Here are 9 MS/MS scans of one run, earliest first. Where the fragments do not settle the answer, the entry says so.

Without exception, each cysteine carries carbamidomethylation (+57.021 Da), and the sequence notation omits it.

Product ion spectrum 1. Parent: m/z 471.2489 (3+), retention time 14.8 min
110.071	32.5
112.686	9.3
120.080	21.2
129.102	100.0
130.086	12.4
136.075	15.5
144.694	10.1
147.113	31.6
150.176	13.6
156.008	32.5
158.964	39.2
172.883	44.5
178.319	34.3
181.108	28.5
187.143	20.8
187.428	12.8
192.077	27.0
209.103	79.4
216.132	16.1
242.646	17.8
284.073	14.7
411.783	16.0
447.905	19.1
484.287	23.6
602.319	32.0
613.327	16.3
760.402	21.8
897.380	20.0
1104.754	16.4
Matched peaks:
  147.113 y1 +K
  484.287 y4 +HLS
  242.646 y4++
  613.327 y5 +E
  760.402 y6 +F
  602.319 y10++
  209.103 b2 +AH
  129.102 y1-H2O
  130.086 y1-NH3
  216.132 y2-H2O
  181.108 a2
  110.071 H immonium
  120.080 F immonium
Peptide: AHSKDIFEHLSK (confidence 0.90)
Molecular formula: C63H98N18O19 | Calculated monoisotopic mass: 1410.7256 Da | Residues the ladder does not order: A1-H2, S3-I6, H9-S11

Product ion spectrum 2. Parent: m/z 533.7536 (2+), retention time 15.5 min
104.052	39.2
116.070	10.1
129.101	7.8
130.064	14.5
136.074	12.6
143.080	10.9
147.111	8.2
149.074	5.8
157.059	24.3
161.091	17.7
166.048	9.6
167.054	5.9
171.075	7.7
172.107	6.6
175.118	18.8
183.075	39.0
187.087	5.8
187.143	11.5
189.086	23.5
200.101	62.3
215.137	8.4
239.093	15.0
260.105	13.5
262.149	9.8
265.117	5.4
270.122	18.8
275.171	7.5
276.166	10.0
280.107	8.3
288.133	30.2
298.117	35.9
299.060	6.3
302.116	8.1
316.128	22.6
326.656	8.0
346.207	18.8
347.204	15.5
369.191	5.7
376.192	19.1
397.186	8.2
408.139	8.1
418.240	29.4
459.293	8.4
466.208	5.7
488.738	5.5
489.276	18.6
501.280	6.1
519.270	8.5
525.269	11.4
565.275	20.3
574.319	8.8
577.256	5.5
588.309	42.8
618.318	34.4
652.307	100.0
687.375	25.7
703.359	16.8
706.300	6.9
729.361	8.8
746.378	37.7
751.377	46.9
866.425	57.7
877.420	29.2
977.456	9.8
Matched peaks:
  175.118 y1 +R
  276.166 y2 +T
  347.204 y3 +A
  418.240 y4 +A
  565.275 y5 +M[Oxidation]
  652.307 y6 +S
  326.656 y6++
  751.377 y7 +V
  376.192 y7++
  316.128 b2 +EW
  501.280 y5-CH4SO
  588.309 y6-CH4SO
  687.375 y7-CH4SO
  298.117 b2-H2O
  397.186 b3-H2O
  288.133 a2
  104.052 M immonium
Peptide: EWVSM[Oxidation]AATR (confidence 0.99)
Molecular formula: C45H71N13O15S | Calculated monoisotopic mass: 1065.4913 Da | Residues the ladder does not order: E1-W2

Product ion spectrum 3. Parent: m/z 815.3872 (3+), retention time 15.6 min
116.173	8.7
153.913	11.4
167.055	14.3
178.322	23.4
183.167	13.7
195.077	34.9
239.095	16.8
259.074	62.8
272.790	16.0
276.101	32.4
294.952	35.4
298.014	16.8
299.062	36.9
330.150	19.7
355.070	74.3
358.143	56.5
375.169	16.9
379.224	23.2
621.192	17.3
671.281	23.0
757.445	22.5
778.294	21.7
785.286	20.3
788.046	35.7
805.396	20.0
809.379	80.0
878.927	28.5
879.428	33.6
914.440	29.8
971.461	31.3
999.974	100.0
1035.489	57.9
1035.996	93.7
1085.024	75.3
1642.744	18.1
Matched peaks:
  757.445 y6
  379.224 y6++
  878.927 y15++
  914.440 y16++ +A
  971.461 y17++ +N
  999.974 y18++ +G
  1035.489 y19++ +A
  1085.024 y20++ +V
  276.101 b2 +QM[Oxidation]
  375.169 b3 +V
  805.396 y14-H2O++
  259.074 b2-NH3
  358.143 b3-NH3
  671.281 b7-NH3
  809.379 precursor-H2O+++
  879.428 y15++ 13C
  1035.996 y19++ 13C
Peptide: QM[Oxidation]VAGNAEPTPETTEDAQNIRR (confidence 0.90)
Molecular formula: C98H162N32O39S | Calculated monoisotopic mass: 2443.1398 Da | Residues the ladder does not order: Q1-M2, E8-D16, A17-R22

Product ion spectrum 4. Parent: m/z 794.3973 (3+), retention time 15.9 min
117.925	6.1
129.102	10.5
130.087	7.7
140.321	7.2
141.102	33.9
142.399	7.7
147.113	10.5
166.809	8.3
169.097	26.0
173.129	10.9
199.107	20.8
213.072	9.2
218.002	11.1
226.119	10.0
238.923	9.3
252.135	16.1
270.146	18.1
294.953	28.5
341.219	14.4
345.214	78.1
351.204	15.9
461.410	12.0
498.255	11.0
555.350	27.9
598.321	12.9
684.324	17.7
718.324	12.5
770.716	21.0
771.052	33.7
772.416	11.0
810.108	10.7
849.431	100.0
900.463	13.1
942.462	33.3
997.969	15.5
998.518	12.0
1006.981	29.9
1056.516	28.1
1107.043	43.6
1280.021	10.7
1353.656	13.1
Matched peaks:
  147.113 y1 +K
  345.214 y3 +PT
  555.350 y5 +PL
  900.463 y8 +ESE
  849.431 y15++
  942.462 y17++ +AD
  1006.981 y18++ +E
  1056.516 y19++ +V
  1107.043 y20++ +T
  770.716 y21+++ +P
  169.097 b2 +AP
  270.146 b3 +T
  498.255 b5 +VE
  684.324 b7 +AD
  129.102 y1-H2O
  130.087 y1-NH3
  997.969 y18-H2O++
  252.135 b3-H2O
  351.204 b4-H2O
  141.102 a2
  199.107 internal PT
  598.321 internal PKEDK
  771.052 y21+++ 13C
Peptide: APTVEADPKEDKAEESEPLPTK (confidence 0.90)
Molecular formula: C102H165N25O40 | Calculated monoisotopic mass: 2380.1646 Da | Residues the ladder does not order: A6-D7, P8-E14, E15-E17, P18-L19, P20-T21

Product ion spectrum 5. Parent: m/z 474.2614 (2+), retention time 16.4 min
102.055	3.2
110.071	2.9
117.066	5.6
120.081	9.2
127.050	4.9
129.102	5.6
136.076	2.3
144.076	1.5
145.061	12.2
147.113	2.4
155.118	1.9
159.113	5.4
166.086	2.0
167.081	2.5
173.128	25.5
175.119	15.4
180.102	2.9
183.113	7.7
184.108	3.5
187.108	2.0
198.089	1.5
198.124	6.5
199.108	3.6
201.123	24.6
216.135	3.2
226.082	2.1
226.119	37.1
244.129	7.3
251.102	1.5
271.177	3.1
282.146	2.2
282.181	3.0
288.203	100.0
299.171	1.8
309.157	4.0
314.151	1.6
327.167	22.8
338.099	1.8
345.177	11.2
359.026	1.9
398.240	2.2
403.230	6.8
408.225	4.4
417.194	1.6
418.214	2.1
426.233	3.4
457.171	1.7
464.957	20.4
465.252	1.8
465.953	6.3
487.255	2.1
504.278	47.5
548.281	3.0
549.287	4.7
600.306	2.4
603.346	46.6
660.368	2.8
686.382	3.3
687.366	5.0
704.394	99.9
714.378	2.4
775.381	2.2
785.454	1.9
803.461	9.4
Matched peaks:
  175.119 y1 +R
  288.203 y2 +I
  403.230 y3 +D
  504.278 y4 +T
  603.346 y5 +V
  704.394 y6 +T
  803.461 y7 +V
  145.061 b2 +GS
  244.129 b3 +V
  345.177 b4 +T
  271.177 y2-NH3
  487.255 y4-NH3
  686.382 y6-H2O
  687.366 y6-NH3
  785.454 y7-H2O
  127.050 b2-H2O
  226.119 b3-H2O
  327.167 b4-H2O
  426.233 b5-H2O
  117.066 a2
  216.135 a3
  465.252 precursor-H2O++
  159.113 internal SV-CO
  173.128 internal VT-CO
  183.113 internal VT-H2O
  187.108 internal SV
  201.123 internal VT
Peptide: GSVTVTDIR (confidence 0.99)
Molecular formula: C39H70N12O15 | Calculated monoisotopic mass: 946.5084 Da | Residues the ladder does not order: G1-S2

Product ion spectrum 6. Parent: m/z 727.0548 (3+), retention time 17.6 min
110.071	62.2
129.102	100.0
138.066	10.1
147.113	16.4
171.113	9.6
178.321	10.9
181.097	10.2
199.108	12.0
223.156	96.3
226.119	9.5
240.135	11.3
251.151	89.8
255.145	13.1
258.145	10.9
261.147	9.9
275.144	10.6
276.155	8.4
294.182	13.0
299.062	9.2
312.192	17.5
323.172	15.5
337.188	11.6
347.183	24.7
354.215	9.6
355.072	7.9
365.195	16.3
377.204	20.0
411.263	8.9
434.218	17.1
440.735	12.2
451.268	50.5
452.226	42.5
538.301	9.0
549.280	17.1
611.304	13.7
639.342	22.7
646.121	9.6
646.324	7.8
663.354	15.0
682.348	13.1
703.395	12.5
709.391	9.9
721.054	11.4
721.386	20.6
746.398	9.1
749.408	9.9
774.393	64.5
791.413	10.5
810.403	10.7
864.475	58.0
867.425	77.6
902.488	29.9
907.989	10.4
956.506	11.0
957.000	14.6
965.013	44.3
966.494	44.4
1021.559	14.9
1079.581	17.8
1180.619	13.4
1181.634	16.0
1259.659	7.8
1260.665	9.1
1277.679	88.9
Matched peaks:
  147.113 y1 +K
  276.155 y2 +E
  377.204 y3 +T
  611.304 y5 +SF
  682.348 y6 +A
  810.403 y7 +Q
  867.425 y8 +G
  434.218 y8++
  966.494 y9 +V
  1079.581 y10 +L
  1180.619 y11 +T
  1277.679 y12 +P
  639.342 y12++
  703.395 y13++ +K
  864.475 y16++ +PPQ
  907.989 y17++ +S
  965.013 y18++ +N
  1021.559 y19++ +I
  251.151 b2 +HI
  365.195 b3 +N
  452.226 b4 +S
  549.280 b5 +P
  275.144 b5++
  774.393 b7 +PQ
  902.488 b8 +K
  749.408 b14++
  129.102 y1-H2O
  258.145 y2-H2O
  1259.659 y12-H2O
  1260.665 y12-NH3
  956.506 y18-NH3++
  347.183 b3-H2O
  223.156 a2
  746.398 a7
  721.054 precursor-H2O+++
  721.386 precursor-NH3+++
  171.113 internal PT-CO
  181.097 internal PT-H2O
  199.108 internal PT
  226.119 internal PQ
  294.182 internal PTL-H2O
  312.192 internal PTL
  323.172 internal PPQ
  354.215 internal PQK
  411.263 internal PTLV
  451.268 internal PPQK
  110.071 H immonium
  957.000 y18-NH3++ 13C
Peptide: HINSPPQKPTLVGQASFTEK (confidence 0.99)
Molecular formula: C97H155N27O30 | Calculated monoisotopic mass: 2178.1433 Da | Residues the ladder does not order: P6-Q7, S16-F17

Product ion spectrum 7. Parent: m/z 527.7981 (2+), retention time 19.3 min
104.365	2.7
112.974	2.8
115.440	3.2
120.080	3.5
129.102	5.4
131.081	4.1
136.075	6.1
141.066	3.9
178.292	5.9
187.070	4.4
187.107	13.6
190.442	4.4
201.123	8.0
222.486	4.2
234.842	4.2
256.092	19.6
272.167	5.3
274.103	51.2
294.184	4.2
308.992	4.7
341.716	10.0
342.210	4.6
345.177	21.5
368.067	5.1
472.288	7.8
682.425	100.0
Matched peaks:
  472.288 y4
  682.425 y6 +PL
  341.716 y6++
  274.103 b3 +ASD
  141.066 b2-H2O
  256.092 b3-H2O
  131.081 a2
  201.123 internal TV
Peptide: ASDVPLTVPR (confidence 0.90)
Molecular formula: C46H79N13O15 | Calculated monoisotopic mass: 1053.5819 Da | Residues the ladder does not order: A1-D3, P5-L6, T7-R10

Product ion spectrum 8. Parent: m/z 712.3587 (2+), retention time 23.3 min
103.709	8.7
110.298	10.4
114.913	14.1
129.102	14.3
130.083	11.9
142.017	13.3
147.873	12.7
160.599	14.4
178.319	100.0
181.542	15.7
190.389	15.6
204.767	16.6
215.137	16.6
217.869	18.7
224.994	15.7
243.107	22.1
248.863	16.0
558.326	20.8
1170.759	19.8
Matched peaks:
  558.326 y6
  243.107 b2 +NQ
  129.102 y1-H2O
Peptide: NQFLMMTPGSIGK (confidence 0.60)

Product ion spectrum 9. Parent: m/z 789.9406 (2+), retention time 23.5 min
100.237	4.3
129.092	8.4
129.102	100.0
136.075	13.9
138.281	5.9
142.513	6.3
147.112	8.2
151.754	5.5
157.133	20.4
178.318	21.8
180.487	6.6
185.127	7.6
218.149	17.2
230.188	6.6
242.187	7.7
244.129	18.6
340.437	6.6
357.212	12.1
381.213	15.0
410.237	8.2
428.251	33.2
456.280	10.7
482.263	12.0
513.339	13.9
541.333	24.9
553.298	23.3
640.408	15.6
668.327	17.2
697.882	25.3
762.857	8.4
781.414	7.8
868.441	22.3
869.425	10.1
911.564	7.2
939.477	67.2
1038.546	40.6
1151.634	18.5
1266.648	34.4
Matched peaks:
  147.112 y1 +K
  218.149 y2 +A
  381.213 y3 +Y
  482.263 y4 +T
  553.298 y5 +A
  668.327 y6 +D
  781.414 y7 +I
  868.441 y8 +S
  939.477 y9 +A
  1038.546 y10 +V
  1151.634 y11 +L
  1266.648 y12 +D
  697.882 y13++ +K
  185.127 b2 +AL
  428.251 b4 +KD
  541.333 b5 +L
  640.408 b6 +V
  911.564 b9 +ASI
  456.280 b9++
  129.102 y1-H2O
  410.237 b4-H2O
  157.133 a2
  513.339 a5
  242.187 internal LK
  244.129 internal KD
  357.212 internal LKD
  136.075 Y immonium
Peptide: ALKDLVASIDATYAK (confidence 0.99)
Molecular formula: C71H119N17O23 | Calculated monoisotopic mass: 1577.8665 Da | Residues the ladder does not order: A1-L2

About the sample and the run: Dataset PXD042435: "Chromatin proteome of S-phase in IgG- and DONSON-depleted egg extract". This sample is of Xenopus laevis origin. Sample conditions: material: egg extract replicating chromatin; fraction: band 06. Protein digestion was performed with trypsin. MS/MS acquired on Orbitrap Fusion Lumos.